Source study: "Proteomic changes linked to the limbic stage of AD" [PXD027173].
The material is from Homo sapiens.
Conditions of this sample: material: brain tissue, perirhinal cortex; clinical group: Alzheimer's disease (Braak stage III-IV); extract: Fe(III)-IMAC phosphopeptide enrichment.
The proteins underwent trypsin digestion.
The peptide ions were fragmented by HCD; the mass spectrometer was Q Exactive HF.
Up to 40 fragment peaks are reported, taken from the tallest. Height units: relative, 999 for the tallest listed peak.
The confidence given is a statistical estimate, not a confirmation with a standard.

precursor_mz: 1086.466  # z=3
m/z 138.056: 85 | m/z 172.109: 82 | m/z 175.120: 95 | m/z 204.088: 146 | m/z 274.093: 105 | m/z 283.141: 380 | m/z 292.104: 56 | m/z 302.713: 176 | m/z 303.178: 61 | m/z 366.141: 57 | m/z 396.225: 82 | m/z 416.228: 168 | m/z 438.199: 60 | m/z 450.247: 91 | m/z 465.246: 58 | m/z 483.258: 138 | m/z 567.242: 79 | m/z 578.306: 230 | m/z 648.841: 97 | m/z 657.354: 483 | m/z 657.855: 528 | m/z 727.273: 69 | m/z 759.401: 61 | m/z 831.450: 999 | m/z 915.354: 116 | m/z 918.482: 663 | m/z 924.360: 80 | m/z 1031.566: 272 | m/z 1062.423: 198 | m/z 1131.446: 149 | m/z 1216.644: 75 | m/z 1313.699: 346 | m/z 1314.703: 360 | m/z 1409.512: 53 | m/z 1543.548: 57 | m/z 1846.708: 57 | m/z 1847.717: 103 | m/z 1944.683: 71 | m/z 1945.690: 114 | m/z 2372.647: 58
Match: DPPQEC[Carbamidomethyl]STFS[Phospho]PTDSGEEPGQLSPGVQFQR - 75%; else DPPQEC[Carbamidomethyl]STFSPTDS[Phospho]GEEPGQLSPGVQFQR - 15%; else DPPQEC[Carbamidomethyl]STFSPT[Phospho]DSGEEPGQLSPGVQFQR - 5%
Protein: Cyclin-dependent kinase 18 (CDK18, Q07002)
Observed mass: 3256.376 Da
Fragment assignments for the first candidate: y1+ 175.120, y2+ 303.178, y3+ 450.247, y4+ 578.306, y7+ 831.450, y7++ 416.228, y8+ 918.482, y9+ 1031.566, y11+ 1216.644, y12+ 1313.699, y12++ 657.354, b4+ 438.199, b5+ 567.242, b6+ 727.273, b8+ 915.354, b9+ 1062.423, b17+ 1944.683, y12-NH3++ 648.841, b10-H3PO4+ 1131.446, b12-H2O+ 1409.512, b17-H3PO4+ 1846.708, int PGQ 283.141, int PGQL 396.225, int PGQLS 483.258, y12++ isotope 657.855, y12+ isotope 1314.703, b17-H3PO4+ isotope 1847.717, b17+ isotope 1945.690